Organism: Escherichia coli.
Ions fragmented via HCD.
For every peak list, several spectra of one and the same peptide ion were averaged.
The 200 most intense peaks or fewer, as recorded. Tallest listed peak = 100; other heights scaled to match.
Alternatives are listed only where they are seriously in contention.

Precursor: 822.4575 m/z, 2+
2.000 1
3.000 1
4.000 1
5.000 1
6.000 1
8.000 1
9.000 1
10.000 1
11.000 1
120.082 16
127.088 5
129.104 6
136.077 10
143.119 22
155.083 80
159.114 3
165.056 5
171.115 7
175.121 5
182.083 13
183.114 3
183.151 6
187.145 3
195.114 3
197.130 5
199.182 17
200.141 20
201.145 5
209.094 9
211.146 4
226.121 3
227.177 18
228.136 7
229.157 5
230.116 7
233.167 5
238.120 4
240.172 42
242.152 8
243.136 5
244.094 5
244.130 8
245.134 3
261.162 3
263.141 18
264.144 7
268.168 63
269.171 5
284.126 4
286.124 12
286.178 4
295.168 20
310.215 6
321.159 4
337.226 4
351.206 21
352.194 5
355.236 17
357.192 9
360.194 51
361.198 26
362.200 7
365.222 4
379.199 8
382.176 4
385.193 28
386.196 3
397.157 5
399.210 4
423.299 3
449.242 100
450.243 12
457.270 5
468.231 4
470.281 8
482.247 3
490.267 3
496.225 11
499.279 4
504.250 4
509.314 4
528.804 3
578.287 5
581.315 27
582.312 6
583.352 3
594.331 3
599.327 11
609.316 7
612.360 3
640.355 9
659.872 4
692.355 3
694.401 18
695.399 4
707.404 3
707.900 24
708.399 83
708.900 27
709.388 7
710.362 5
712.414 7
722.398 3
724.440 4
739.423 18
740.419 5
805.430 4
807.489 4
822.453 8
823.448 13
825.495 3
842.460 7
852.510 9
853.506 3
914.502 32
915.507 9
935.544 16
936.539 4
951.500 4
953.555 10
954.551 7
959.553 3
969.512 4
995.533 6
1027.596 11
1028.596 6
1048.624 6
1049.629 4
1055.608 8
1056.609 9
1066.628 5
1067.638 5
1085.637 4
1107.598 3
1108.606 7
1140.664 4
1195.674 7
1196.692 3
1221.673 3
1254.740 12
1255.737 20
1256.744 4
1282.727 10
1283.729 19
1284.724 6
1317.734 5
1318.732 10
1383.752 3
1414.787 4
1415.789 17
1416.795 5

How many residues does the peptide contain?
15 residues.

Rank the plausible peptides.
{"ILQPGMVLTIEPGIY": "99%"}

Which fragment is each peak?
182.083 y1 +Y; 295.168 y2 +I; 352.194 y3 +G; 449.242 y4 +P; 578.287 y5 +E; 227.177 b2 +IL; 355.236 b3 +Q; 509.314 b5 +PG; 640.355 b6 +M; 739.423 b7 +V; 852.510 b8 +L; 953.555 b9 +T; 1195.674 b11 +IE; 337.226 b3-H2O; 722.398 b7-NH3; 935.544 b9-H2O; 1048.624 b10-H2O; 199.182 a2; 612.360 a6; 822.453 p++; 268.168 int. PGI; 284.126 int. EPG; 286.124 int. PGM; 385.193 int. PGMV; 457.270 int. LTIE; 599.327 int. PGMVLT; 136.077 imm Y; 269.171 int. PGI iso1; 386.196 int. PGMV iso1; 450.243 y4 iso1; 740.419 b7 iso1; 853.506 b8 iso1; 936.539 b9-H2O iso1; 954.551 b9 iso1; 1049.629 b10-H2O iso1; 1196.692 b11 iso1